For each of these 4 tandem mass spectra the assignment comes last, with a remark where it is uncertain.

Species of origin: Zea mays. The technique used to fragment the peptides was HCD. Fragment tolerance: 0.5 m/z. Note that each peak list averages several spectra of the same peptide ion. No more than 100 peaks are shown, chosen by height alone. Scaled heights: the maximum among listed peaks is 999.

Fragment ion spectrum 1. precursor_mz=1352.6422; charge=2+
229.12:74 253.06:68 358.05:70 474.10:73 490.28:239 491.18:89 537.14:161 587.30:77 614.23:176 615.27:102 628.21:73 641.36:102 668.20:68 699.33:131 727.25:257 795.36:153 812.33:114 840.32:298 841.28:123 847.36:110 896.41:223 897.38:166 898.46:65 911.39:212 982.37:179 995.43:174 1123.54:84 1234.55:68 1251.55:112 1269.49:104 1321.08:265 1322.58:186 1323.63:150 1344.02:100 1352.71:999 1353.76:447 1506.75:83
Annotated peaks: 537.14: y4 | 795.36: y6 | 896.41: y7 | 995.43: y8 | 1123.54: y9 | 1251.55: y10 | 1322.58: y11 | 1506.75: y13 | 614.23: b5 | 727.25: b6 | 840.32: b7 | 911.39: b8 | 982.37: b9 | 1269.49: b12 | 699.33: a6 | 812.33: a7 | 1344.02: parent-H2O(2+) | 841.28: b7 M+1 | 1323.63: y11 M+1
Ranking:
* VHDDM[Oxidation]LLAASEALAQQVTEENFEK - 98%
Chemical formula: C115H182N30O43S | Cleavages seen: 14 of 23

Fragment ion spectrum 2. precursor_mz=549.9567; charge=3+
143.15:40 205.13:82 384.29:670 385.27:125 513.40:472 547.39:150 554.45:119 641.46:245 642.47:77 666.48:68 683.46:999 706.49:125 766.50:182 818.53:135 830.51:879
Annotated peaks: 547.39: y5 | 818.53: y8 | 513.40: b4 | 683.46: b6 | 830.51: b7 | 666.48: b6-NH3
Ranking:
* RLQDIGM[Oxidation]ISAVPGM[Oxidation]K - 90%
Chemical formula: C69H122N20O22S2 | Cleavages seen: 4 of 14

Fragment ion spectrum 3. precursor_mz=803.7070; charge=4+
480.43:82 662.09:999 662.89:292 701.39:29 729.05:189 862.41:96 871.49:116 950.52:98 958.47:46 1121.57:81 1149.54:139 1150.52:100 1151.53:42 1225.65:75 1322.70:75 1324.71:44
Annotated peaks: 950.52: y8 | 729.05: y13(2+) | 1149.54: b11 | 1121.57: a11 | 1150.52: b11 M+1
Ranking:
* SEAPEPTRPAIPILLAVGAIHQHLIQNGLR - 60%

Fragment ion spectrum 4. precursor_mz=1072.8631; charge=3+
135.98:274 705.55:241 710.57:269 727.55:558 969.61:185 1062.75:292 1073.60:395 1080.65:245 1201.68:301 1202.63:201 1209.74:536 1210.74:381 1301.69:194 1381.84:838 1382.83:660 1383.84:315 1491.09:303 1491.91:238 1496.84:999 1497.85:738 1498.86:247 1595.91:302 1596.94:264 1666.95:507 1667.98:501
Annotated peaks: 727.55: y7 | 1062.75: y10 | 1209.74: y11 | 1381.84: y13 | 1496.84: y14 | 1595.91: y15 | 1666.95: y16 | 1080.65: y21(2+) | 1491.09: y29(2+) | 1201.68: a12 | 710.57: y7-NH3 or b14-H2O(2+) | 969.61: y28-H2O(3+) or y28-NH3(3+) | 1210.74: y11 M+1 | 1382.83: y13 M+1 | 1497.85: y14 M+1 | 1596.94: y15 M+1 | 1667.98: y16 M+1
Ranking:
* VHGTFPSFSPDGAHIAVN[Deamidated]GDFFSTPGVSVLR - 90%
Chemical formula: C147H214N38O44 | Cleavages seen: 9 of 30